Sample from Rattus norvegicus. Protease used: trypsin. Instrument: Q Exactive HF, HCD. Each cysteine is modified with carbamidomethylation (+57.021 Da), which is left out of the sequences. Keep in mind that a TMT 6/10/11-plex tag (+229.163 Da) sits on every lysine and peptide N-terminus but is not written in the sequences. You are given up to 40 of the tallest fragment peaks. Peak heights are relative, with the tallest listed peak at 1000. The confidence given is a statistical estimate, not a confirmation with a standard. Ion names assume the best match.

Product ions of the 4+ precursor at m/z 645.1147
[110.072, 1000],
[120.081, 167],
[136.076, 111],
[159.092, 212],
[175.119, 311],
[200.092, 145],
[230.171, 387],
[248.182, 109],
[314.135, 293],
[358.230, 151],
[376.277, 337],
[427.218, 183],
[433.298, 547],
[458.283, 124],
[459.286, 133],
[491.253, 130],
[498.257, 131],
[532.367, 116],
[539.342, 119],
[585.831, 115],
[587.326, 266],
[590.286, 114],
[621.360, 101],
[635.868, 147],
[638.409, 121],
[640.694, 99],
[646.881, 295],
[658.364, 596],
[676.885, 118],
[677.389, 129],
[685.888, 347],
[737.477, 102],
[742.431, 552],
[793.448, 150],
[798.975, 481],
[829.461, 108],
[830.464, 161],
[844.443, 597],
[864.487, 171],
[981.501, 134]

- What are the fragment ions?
  175.12 is y1, 587.33 is y5, 658.36 is y6, 844.44 is y7, 981.50 is y8, 491.25 is y8(2+), 358.23 is b1, 585.83 is b6(2+), 685.89 is b8(2+), 742.43 is b9(2+), 798.98 is b10(2+), 640.69 is b12(3+), 676.89 is b8-18(2+), 110.07 is imm(H), 159.09 is imm(W), 230.17 is tag ion, 677.39 is b8-18(2+)+i

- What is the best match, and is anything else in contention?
  1. QPDKENVTLLHWAAINNR (almost certain, 99%)

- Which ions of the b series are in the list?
  b1, b6, b8, b9, b10 and b12.

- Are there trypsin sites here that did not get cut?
  1 missed, following K4.

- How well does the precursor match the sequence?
  The error is +2.6 ppm relative to the theoretical m/z of 645.1130.

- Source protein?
  Palmitoyltransferase ZDHHC17 (Zdhhc17, E9PTT0), residues 75 to 92.